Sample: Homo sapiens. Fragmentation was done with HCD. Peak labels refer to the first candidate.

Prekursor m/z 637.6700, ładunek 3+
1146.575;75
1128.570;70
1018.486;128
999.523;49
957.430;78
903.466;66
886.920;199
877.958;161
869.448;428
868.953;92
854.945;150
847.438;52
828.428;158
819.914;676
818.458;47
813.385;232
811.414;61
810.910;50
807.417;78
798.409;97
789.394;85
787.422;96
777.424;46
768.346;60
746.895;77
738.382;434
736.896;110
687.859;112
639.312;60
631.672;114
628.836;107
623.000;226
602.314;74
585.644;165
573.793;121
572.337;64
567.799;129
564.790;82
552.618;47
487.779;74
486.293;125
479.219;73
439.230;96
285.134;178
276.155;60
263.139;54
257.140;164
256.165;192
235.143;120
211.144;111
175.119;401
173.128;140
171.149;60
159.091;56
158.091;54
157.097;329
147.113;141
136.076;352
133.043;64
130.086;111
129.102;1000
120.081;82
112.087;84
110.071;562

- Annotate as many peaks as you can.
  y1 +R	175.119
y3 +TY	439.230
y5 +AE	639.312
y6 +E	768.346
y9++ +PLR	567.799
y12++ +TTR	746.895
y13++ +Y	828.428
y13+++	552.618
y14++ +V	877.958
y14+++	585.644
b2 +GV	157.097
b3 +V	256.165
b7	777.424
b10++ +PLR	572.337
b13++ +EAE	736.896
b14++ +T	787.422
b15++ +Y	868.953
y1-NH3	158.091
y11-NH3++	687.859
y12-NH3++	738.382
y13-NH3++	819.914
y14-NH3++	869.448
a2	129.102
parent-H2O+++	631.672
int. PL	211.144
int. VY-CO	235.143
int. VY	263.139
imm R-NH3	112.087
imm Y	136.076

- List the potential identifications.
  GVVYTTRPLREAETYR, 0.90